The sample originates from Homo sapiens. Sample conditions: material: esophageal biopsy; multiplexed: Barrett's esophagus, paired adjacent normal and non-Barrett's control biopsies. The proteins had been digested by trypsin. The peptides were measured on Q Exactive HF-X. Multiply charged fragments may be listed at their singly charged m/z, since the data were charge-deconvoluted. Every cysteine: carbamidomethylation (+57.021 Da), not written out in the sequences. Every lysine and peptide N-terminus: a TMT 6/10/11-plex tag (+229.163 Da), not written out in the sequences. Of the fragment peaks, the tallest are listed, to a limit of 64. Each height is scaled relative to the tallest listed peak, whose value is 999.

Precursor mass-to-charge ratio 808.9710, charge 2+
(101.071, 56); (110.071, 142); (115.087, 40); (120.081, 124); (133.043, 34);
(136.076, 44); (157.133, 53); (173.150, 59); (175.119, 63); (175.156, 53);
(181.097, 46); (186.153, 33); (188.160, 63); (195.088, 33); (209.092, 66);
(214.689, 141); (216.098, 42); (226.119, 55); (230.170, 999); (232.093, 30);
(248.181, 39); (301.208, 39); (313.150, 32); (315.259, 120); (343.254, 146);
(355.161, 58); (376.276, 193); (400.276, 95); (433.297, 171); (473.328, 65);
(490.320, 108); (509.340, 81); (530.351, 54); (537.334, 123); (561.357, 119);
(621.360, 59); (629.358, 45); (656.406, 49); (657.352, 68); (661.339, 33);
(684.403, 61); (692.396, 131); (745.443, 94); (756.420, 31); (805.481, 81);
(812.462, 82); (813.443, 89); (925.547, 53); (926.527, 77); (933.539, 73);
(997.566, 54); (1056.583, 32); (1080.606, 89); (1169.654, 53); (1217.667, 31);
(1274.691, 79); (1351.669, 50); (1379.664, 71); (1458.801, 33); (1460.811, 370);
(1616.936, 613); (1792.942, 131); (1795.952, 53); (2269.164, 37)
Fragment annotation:
tag ion 230.170
prec 1616.936
y1 376.276
y2 433.297
b1 343.254
imm H 110.071
y4 692.396
imm F 120.081
b3 537.334
a1 315.259
y3 561.357
b2 400.276
y7 1080.606
b5 812.462
a3 509.340
y5 805.481
y9 1274.691
y6 933.539
b4 684.403
imm Q 101.071
b6 925.547
a4 656.406
b7 1056.583
y8 1217.667
Interpretation: IGHFQLMQGK [near certain]
Modified residues: only the fixed ones
Elemental formula: C68[13C]8H123N17[15N]2O17S
Theoretical neutral mass: 1615.9274 Da
Share of listed intensity explained: 59%
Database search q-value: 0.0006
Observed mass: 1615.927 Da